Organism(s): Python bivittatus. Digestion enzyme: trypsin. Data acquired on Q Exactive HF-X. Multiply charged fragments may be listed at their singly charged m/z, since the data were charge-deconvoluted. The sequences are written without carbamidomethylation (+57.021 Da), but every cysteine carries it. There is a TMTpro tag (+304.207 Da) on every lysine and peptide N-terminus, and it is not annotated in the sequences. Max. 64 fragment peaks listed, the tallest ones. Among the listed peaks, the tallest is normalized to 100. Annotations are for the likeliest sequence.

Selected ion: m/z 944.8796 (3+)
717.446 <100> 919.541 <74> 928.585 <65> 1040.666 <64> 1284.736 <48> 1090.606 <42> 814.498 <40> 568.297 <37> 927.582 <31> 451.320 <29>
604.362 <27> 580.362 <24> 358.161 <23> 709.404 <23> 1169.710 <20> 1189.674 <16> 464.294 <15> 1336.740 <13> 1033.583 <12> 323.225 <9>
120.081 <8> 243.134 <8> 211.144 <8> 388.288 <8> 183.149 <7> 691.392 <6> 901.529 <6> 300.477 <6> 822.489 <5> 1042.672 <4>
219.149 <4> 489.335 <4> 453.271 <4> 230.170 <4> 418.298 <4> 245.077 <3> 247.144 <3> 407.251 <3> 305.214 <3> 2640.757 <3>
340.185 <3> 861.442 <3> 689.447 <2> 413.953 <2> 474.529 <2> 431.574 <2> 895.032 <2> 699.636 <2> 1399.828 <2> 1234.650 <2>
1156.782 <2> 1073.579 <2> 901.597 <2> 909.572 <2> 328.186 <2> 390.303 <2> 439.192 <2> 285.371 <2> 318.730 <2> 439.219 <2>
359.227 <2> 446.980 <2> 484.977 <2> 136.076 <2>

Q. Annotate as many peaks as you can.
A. 120.08 (imm F), 183.15 (internal-LP-CO), 211.14 (internal-LP), 219.15 (internal-VF-CO), 243.13 (internal-LE), 245.08 (internal-ED), 247.14 (internal-VF), 305.21 (whole tag), 328.19 (internal-DLV), 340.19 (internal-PLE), 358.16 (internal-LED), 390.30 (a(1)), 418.30 (b(1)), 451.32 (y(1)), 453.27 (internal-PLLE), 489.34 (b(2)), 568.30 (internal-PLLED), 580.36 (y(2)), 604.36 (b(3)), 689.45 (a(4)), 691.39 (y(3)-H2O), 709.40 (y(3)), 717.45 (b(4)), 814.50 (b(5)), 822.49 (y(4)), 901.53 (y(5)-H2O), 909.57 (b(6)-H2O), 919.54 (y(5)), 927.58 (b(6)), 1033.58 (y(6)), 1040.67 (b(7)), 1073.58 (y(7)-NH3), 1090.61 (y(7)), 1169.71 (b(8)), 1189.67 (y(8)), 1284.74 (b(9)), 1336.74 (y(9))

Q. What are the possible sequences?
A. LADLPLLEDLVFVGNPLEEK
Assignment confidence: near certain, 99%

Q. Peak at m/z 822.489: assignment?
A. The peak at m/z 822.489 comes from y(4), that is, the last 4 residues (LEEK), charge 1+.

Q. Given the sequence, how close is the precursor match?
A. The deviation from the calculated m/z of 944.8800 is -0.4 ppm.